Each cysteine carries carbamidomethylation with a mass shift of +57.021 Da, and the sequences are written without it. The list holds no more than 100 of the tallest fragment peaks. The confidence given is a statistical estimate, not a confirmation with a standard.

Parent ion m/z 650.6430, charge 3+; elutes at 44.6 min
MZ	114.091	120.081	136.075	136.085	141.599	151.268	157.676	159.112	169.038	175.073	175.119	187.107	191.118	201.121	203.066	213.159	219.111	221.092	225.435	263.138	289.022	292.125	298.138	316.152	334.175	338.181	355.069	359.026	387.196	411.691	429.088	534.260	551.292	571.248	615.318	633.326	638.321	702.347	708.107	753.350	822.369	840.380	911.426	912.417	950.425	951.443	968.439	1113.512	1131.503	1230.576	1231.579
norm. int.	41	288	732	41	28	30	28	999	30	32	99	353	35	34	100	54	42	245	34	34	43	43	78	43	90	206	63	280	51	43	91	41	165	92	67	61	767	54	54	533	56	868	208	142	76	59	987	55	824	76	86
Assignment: SVFAN[Deamidated]SLVYGASDSNVYR - 99%
Modified residues: deamidation on N5; Molecular formula: C86H128N22O30; Theoretical neutral mass: 1948.9167 Da; Error: -4.9 ppm; Intensity explained: 85%; Backbone bonds with an ion: 12 of 17; Source protein: Growth hormone variant (GH2, P01242); Protein positions: 121-138; Precursor neutral mass: 1948.907 Da
Explained peaks: 175.119 y1, 338.181 y2, 551.292 y4, 638.321 y5, 753.350 y6, 840.380 y7, 911.426 y8, 968.439 y9, 1131.503 y10, 1230.576 y11, 187.107 b2, 334.175 b3, 534.260 y4-17, 822.369 y7-18, 411.691 y7-18^2+, 950.425 y9-18, 702.347 b7-18, 159.112 a2, 191.118 int. FA-28, 201.121 int. SL, 203.066 int. N[Deamidated]S, 213.159 int. LV, 219.111 int. FA, 221.092 int. YG, 263.138 int. VY, 292.125 int. YGA, 120.081 F immonium, 136.075 Y immonium, 1231.579 y11 isotope

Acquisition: The sample comes from Homo sapiens. Cleaved with trypsin. Which fragmentation method? HCD.